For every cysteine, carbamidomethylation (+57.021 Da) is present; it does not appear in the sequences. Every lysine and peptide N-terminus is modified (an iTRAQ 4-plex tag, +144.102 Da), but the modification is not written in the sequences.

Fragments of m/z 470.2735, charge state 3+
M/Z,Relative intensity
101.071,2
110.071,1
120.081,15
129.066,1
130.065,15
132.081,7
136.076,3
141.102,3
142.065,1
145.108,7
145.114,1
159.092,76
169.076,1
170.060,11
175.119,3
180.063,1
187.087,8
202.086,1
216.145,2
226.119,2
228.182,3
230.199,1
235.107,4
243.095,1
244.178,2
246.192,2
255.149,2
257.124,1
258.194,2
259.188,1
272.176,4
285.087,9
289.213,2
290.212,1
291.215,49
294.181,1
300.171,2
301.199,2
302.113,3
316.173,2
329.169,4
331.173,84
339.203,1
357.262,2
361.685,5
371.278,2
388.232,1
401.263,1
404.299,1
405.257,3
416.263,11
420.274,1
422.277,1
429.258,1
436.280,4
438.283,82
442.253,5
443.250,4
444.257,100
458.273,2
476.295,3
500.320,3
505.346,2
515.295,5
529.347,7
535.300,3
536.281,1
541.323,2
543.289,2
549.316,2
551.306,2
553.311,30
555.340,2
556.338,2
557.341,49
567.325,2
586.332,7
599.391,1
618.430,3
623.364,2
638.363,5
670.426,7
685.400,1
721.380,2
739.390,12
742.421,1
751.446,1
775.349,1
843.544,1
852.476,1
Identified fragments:
y1 +K	291.215
y2 +F	438.283
y3 +D	553.311
y4 +W	739.390
y5 +L	852.476
b1 +A	216.145
b2 +D	331.173
b3 +I	444.257
b4 +I	557.341
b5 +L	670.426
y2-H2O	420.274
y3-H2O	535.300
y3-NH3	536.281
y4-H2O	721.380
y4-NH3++	361.685
a3	416.263
a4	529.347
internal LW-CO	272.176
internal LW	300.171
internal WD	302.113
immonium F	120.081
immonium W	159.092
whole tag	145.108
Peptide: ADIILWDFK
Conf.: high
Formula: C63[13C]6H105N13[15N]2O16 | Calculated mass: 1407.8006 Da | Residues the ladder does not order: none

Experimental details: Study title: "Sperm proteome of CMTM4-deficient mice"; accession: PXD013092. Organism(s): Mus musculus. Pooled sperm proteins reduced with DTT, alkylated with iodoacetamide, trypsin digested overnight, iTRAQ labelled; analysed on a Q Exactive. The sample was digested using trypsin. These spectra were measured on Q Exactive.